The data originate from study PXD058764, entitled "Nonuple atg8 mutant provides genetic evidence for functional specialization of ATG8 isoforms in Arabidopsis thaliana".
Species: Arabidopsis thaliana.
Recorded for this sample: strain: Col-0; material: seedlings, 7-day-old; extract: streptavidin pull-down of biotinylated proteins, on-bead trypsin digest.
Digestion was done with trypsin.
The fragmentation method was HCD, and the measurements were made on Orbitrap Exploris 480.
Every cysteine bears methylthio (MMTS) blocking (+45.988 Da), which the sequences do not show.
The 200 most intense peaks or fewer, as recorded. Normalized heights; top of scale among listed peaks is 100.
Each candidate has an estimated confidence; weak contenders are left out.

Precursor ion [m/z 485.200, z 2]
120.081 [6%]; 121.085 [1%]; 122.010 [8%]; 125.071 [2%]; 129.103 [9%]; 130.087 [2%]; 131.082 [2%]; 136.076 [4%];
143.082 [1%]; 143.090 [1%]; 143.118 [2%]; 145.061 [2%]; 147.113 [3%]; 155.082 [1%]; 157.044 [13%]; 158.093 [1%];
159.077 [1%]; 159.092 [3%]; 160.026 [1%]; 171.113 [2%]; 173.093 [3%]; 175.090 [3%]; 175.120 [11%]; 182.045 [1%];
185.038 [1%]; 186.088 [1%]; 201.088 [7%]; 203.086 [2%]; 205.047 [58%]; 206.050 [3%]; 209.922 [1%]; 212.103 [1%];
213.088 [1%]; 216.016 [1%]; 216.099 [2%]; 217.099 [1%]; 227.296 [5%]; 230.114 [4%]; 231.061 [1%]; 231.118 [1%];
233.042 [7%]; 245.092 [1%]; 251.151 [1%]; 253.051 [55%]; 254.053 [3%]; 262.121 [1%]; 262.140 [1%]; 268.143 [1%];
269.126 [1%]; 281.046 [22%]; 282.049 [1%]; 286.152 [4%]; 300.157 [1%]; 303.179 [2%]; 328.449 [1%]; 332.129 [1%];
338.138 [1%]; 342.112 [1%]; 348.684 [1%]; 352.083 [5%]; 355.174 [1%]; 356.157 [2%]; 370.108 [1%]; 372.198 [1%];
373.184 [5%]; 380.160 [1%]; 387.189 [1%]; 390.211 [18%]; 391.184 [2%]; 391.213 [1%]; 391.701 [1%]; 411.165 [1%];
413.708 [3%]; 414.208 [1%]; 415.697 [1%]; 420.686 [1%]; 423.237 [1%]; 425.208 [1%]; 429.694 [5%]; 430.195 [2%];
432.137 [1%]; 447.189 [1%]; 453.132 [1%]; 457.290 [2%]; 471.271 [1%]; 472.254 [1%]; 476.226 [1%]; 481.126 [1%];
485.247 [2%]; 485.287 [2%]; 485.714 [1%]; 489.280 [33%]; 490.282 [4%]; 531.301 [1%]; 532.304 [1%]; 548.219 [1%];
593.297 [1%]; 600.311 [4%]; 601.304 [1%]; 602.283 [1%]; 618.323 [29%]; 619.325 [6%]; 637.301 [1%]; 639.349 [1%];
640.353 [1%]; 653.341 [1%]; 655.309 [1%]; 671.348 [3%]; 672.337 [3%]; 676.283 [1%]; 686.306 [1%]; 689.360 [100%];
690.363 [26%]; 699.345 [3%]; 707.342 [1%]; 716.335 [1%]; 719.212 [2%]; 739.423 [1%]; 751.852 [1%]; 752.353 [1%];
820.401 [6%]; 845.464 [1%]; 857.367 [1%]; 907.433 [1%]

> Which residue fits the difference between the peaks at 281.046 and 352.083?
The gap amounts to 71.037; the matching residue is alanine (A) at residue mass 71.037.

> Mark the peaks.
- y1+, 175.120
- y2+, 303.179
- y3+, 390.211
- y4+, 489.280
- y5+, 618.323
- y6+, 689.360
- y7+, 820.401
- b2+, 281.046
- b3+, 352.083
- b4+, 481.126
- y1-NH3+, 158.093
- y2-NH3+, 286.152
- y3-H2O+, 372.198
- y3-NH3+, 373.184
- y4-H2O+, 471.271
- y4-NH3+, 472.254
- y5-H2O+, 600.311
- y6-H2O+, 671.348
- y6-NH3+, 672.337
- a1+, 122.010
- a2+, 253.051
- a4+, 453.132
- internal AE-CO, 173.093
- internal MA-CO, 175.090
- internal AE, 201.088
- internal MA, 203.086
- internal SQ, 216.099
- internal AEV, 300.157
- internal MAE, 332.129
- internal AEVS, 387.189
- a2+ isotope, 254.053
- b2+ isotope, 282.049
- y3+ isotope, 391.213
- y4+ isotope, 490.282
- y5+ isotope, 619.325
- y6+ isotope, 690.363

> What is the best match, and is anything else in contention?
CMAEVSQR
Reliability: confident, 99%
Not ruled out: none close

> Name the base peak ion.
For m/z 689.360, the assignment is y6+: the last 6 residues (AEVSQR), charge 1+.

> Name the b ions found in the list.
b2, b3 and b4.

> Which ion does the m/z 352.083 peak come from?
Peak m/z 352.083 -> b3+: the first 3 residues (CMA), charge 1+.

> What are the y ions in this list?
y1, y2, y3, y4, y5, y6 and y7.